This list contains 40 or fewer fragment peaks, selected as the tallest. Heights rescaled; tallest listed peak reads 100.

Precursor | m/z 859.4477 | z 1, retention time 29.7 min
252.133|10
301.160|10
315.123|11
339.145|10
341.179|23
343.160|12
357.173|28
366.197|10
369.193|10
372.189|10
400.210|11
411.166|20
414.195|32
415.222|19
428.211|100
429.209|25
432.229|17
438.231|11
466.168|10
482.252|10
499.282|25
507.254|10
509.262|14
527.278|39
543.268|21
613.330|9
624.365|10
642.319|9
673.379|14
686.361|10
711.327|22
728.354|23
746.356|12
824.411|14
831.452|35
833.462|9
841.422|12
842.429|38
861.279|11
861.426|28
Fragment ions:
ion	m/z
y7	673.379
b4	357.173
b5 +A	428.211
b6 +V	527.278
b8 +NS	728.354
y4-NH3	415.222
y6-NH3	543.268
b6-H2O	509.262
b8-NH3	711.327
a5	400.210
a6	499.282
parent-H2O	841.422
parent-NH3	842.429
AVNS internal	372.189
b5 iso1	429.209
Interpretation: DAIGAVNSL
Confidence in the match: almost certain
Formula: C36H62N10O14 | Calculated monoisotopic mass: 858.4447 Da | Mass error: -5.0 ppm | Intensity explained: 53% | Backbone bonds with an ion: 5 of 8 | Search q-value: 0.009 | From protein: Meiosis regulator and mRNA stability factor 1 (MARF1, Q9Y4F3) | Species: Homo sapiens

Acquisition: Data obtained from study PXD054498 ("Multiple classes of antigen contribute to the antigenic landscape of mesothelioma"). Sample source (organism): Homo sapiens. Recorded for this sample: material: pleural effusion cells; clinical group: epithelioid malignant pleural mesothelioma; extract: HLA class I peptides (W6/32 immunoprecipitation). There was no protease digestion in this experiment. MS used: Bruker Daltonics timsTOF series.